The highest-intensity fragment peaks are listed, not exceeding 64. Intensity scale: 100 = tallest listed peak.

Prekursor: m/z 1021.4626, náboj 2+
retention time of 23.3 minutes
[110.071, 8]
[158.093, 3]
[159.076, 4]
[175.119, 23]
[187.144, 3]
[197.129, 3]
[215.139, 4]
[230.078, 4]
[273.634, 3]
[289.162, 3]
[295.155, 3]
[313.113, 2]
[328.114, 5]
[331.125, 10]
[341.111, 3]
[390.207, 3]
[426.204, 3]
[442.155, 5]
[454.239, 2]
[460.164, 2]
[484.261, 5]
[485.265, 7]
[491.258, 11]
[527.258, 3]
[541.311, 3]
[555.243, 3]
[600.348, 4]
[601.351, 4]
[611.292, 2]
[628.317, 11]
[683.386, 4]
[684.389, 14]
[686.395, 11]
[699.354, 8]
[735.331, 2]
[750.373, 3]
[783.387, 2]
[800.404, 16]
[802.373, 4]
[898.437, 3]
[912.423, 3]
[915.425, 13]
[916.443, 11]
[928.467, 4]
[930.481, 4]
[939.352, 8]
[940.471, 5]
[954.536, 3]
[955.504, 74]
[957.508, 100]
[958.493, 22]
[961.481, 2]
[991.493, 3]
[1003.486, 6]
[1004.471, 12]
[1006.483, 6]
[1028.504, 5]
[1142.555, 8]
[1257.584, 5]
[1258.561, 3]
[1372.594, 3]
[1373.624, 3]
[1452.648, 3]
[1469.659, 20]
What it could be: {"LTGGDEPDDNLDTAHTTNR": 0.90}
PTMs: none | Precursor error: +6.0 ppm | Bonds covered: 14 of 18 | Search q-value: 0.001 | Protein: Tubulin-like protein CetZ1 (cetZ1, D4GVD7) | Residues: 252-270 | Observed mass: 2040.911 Da | Residues the ladder does not order: L1-T2, G3-E6
Interpreted peaks: y1 = 175.12 | y13 = 1469.66 | y7 = 800.40 | y8 = 915.43 | y4 = 491.26 | y5 = 628.32 | internal TGGD = 331.13 | y10 = 1142.56 | y6 = 699.35 | immonium H = 110.07 | y9 = 1028.50 | y11 = 1257.58 | internal PDDN = 442.16 | internal PDD = 328.11 | internal GGD = 230.08 | b2 = 215.14 | a2 = 187.14 | b2-18 = 197.13 | y13-17 = 1452.65 | y1-17 = 158.09 | y2 = 289.16 | b5-18 = 426.20 | y12 = 1372.59 | b6-18 = 555.24 | y3 = 390.21 | y13^2+ = 735.33 | y5-17 = 611.29

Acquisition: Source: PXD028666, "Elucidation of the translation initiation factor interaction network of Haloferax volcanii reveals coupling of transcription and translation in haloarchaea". Organism: Haloferax volcanii. The study maps the protein-protein interaction network of archaeal translation initiation factors and RNA polymerase subunits in Haloferax volcanii. N-terminally His6-tagged baits were overproduced in deletion or wild-type strains, affinity isolated under high salt, and co-isolated proteins identified by LC-MS/MS, with DHFR-overproducing and empty-vector strains as negative controls, in three biological replicates. Conditions of this sample: material: cytoplasmic extract, nickel affinity eluate; extract: His6-tag co-affinity isolation, tryptic digest. Proteins were digested with trypsin. Measured on LTQ Orbitrap Velos (HCD).